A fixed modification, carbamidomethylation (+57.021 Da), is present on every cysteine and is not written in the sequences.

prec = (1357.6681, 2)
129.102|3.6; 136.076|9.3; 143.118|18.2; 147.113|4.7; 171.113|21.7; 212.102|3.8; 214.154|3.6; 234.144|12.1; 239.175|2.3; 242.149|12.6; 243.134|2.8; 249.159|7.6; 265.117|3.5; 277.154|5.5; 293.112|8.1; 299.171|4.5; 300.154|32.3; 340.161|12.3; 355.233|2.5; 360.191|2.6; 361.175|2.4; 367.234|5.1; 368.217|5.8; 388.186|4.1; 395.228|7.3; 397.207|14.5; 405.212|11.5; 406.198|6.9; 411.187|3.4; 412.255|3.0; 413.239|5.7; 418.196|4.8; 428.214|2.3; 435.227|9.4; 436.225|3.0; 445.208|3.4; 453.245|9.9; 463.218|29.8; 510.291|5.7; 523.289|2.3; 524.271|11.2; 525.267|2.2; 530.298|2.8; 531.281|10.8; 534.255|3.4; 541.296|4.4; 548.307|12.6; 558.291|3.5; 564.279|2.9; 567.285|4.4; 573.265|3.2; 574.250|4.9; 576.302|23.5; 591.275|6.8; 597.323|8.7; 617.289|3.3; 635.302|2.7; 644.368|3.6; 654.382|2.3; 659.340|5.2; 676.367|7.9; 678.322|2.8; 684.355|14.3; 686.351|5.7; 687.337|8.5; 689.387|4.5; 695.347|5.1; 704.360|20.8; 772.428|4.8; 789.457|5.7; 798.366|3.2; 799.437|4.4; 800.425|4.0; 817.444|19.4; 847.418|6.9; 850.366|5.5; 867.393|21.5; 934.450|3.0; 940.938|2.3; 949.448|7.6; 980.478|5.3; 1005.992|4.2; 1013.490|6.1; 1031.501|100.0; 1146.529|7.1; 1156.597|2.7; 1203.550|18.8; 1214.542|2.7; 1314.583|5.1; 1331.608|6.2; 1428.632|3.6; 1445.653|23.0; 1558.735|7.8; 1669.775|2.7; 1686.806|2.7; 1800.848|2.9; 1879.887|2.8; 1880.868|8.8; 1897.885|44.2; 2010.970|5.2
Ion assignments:
  147.113 y1+
  234.144 y2+
  397.207 y3+
  510.291 y4+
  597.323 y5+
  684.355 y6+
  847.418 y7+
  934.450 y8+
  1031.501 y9+
  1146.529 y10+
  1203.550 y11+
  1331.608 y12+
  1445.653 y13+
  1558.735 y14+
  1686.806 y15+
  1800.848 y16+
  1897.885 y17+
  949.448 y17++
  2010.970 y18+
  1005.992 y18++
  171.113 b2+
  300.154 b3+
  463.218 b4+
  576.302 b5+
  704.360 b6+
  817.444 b7+
  1156.597 b10+
  129.102 y1-H2O+
  1013.490 y9-H2O+
  1314.583 y12-NH3+
  1428.632 y13-NH3+
  1669.775 y15-NH3+
  1879.887 y17-H2O+
  1880.868 y17-NH3+
  940.938 y17-NH3++
  445.208 b4-H2O+
  558.291 b5-H2O+
  686.351 b6-H2O+
  687.337 b6-NH3+
  799.437 b7-H2O+
  143.118 a2+
  548.307 a5+
  676.367 a6+
  212.102 internal-PN
  214.154 internal-IQ-CO
  242.149 internal-IQ
  243.134 internal-LE
  249.159 internal-YI-CO
  265.117 internal-EY-CO
  277.154 internal-YI
  293.112 internal-EY
  340.161 internal-PNQ
  355.233 internal-IQL
  388.186 internal-LEY-H2O
  405.212 internal-YIQ
  406.198 internal-LEY
  453.245 internal-QLPN
  534.255 internal-EYIQ
  567.285 internal-PNQIN
  635.302 internal-PSYSSL
  695.347 internal-PNQINQ
  136.076 Imm-Y
Suggested sequence: GLEYIQLPNQINQGDPSYSSLYSK
Match confidence: 99%
Intensity explained: 78% | Bonds covered: 22 of 23

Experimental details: Experimental condition: organism: Metallosphaera javensis; material: whole cells; treatment: none (host monoculture). Peptides were generated by digestion with trypsin. Peptides were fragmented with HCD and the spectra were recorded on Orbitrap Exploris 480.